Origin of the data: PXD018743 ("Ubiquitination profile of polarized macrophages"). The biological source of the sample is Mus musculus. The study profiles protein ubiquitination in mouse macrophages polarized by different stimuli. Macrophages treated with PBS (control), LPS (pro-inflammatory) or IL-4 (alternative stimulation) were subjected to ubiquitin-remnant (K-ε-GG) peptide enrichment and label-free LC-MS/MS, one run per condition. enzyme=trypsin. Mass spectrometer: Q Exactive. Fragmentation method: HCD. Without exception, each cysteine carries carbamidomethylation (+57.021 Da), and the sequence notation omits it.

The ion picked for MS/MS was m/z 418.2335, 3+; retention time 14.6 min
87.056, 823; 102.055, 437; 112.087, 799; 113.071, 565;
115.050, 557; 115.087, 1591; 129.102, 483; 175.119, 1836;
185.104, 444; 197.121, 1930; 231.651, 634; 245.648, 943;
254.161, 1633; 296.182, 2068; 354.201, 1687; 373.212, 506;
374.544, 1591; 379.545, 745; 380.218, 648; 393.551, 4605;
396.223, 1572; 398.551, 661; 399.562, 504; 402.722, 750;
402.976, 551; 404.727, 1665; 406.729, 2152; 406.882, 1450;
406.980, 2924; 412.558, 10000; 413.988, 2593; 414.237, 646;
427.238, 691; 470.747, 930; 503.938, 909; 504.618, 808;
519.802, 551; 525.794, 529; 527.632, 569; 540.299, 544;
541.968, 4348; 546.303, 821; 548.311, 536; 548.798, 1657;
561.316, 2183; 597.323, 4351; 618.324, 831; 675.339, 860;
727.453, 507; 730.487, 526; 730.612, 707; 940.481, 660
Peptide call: RRPPAEEK[+114.0429]R, 99%
Modifications: a diglycine remnant of ubiquitin on K8; Chemical formula: C51H89N21O16; Mass error: -0.8 ppm; Matched intensity: 36%; Neutral mass: 1251.679 Da
Peak assignments: 175.12 (y1), 546.30 (y3), 675.34 (y4), 940.48 (y7), 470.75 (y7 2+), 548.80 (y8 2+), 254.16 (b4 2+), 354.20 (b6 2+), 296.18 (b2-NH3), 197.12 (b3-NH3 2+), 245.65 (b4-NH3 2+), 412.56 (prec-NH3 3+), 102.06 (imm(E)), 112.09 (imm(R-NH3))